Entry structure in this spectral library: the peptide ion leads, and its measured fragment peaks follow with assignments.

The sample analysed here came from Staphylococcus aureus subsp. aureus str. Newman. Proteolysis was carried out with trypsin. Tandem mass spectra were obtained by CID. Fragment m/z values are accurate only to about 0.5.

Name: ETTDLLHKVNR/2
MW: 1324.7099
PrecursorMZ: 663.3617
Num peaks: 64
270.2 1
288.2 2
289.2 1
295.0 3
327.3 3 y5^2
369.3 1
383.6 2
388.3 6 y3
394.1 4
401.2 3
429.1 5 b4-H2O
440.4 6 y7^2
492.4 1
497.9 3 y8^2
507.2 1
513.6 1
514.4 2
516.4 12 y4
517.4 2 y4 13C
522.3 1
524.4 1
525.9 1
530.3 2
539.6 2
542.2 4 b5-H2O
548.4 10 y9^2
560.3 2 b5
581.0 2
589.9 3 y10-H2O^2
598.9 4 y10^2
599.5 3
603.9 1
618.3 1
619.3 2
621.5 2
623.7 2
627.6 3
628.4 2
630.8 3
632.5 2
635.4 10 y5-H2O
636.6 4 y5-H2O 13C
641.2 2
645.5 24
646.4 9
651.0 2
653.5 26 y5
654.5 100 p-H2O^2
655.5 4
765.6 2
766.5 12 y6
767.6 2 y6 13C
792.5 1
810.5 3 b7
879.7 5 y7
880.6 2 y7 13C
889.5 3
915.8 2
920.6 3 b8-H2O
938.5 3 b8
1019.7 2 b9-H2O
1026.5 2
1095.8 2
1151.7 1
P(correct): 0.99

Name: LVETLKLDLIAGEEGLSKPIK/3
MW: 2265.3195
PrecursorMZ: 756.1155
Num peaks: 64
357.3 13 y3
491.9 6
529.4 6 y10^2
564.8 9
565.6 7
572.6 12 y5
642.8 7 y18^3
672.6 20
676.3 6
678.2 9 y13^2
678.8 10
679.6 19
681.6 8
684.7 14 b6
685.7 37 y6
686.3 11
718.8 30 y20^3
732.0 7
735.8 17 y14^2
738.6 8
742.6 32 y7
743.7 12 y7 13C
744.8 23
746.8 6
747.6 7
777.6 9
792.2 17 y15^2
853.0 20
853.7 8 y8-H2O
856.0 24
856.8 19
871.7 14 y8
892.7 14
909.6 9
912.6 18 b8 or y17^2
913.5 13
918.8 11
919.7 22
946.3 7
953.1 18
953.8 10
963.5 35 y18^2
964.3 11
969.2 10
1000.8 7 y9
1008.5 11
1009.4 8
1017.0 8
1019.3 22
1025.8 50 b9
1026.8 39 b9 13C
1027.9 100 y19^2
1028.7 21
1041.8 9
1052.1 9
1057.8 33 y10
1058.7 14 y10 13C
1060.0 6
1061.1 6
1096.8 7
1128.8 18 y11
1129.7 8 y11 13C
1138.9 13 b10
1139.9 7 b10 13C
P(correct): 0.99

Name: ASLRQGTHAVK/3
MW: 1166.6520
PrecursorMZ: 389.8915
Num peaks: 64
129.1 10 y1-H2O
131.1 5 a2
147.2 8 y1
159.1 9 b2
227.8 11 y4^2
246.3 7 y2
270.0 6
278.3 6
304.3 5
316.5 5
317.3 6 y3
324.0 5
335.1 5
337.4 7
344.1 5
345.1 6
346.7 5
349.2 7
354.6 6
355.2 6
358.0 35 b7^2
360.4 12
366.2 24
368.0 5
369.3 27
371.9 31
372.9 6
374.3 5
376.2 5
378.2 71
379.7 6
380.9 66
381.9 7
383.9 64 p-H2O^3
412.5 6
426.4 14 b8^2
432.3 6
436.6 9
445.1 32
446.1 8
449.0 12 y8^2
453.0 12 b9-H2O^2
454.4 10 y4
462.0 53 b9^2
471.4 6
476.1 8
496.5 21 y9-H2O^2
497.3 9
502.4 7
503.5 6
504.5 7
505.5 100 y9^2
511.4 41 b10^2
520.5 33
525.3 6
526.8 7
531.7 26
532.5 14
540.0 12 y10-H2O^2
545.5 5
549.0 80 y10^2
554.0 24
555.3 5 y5
631.3 5
P(correct): 0.99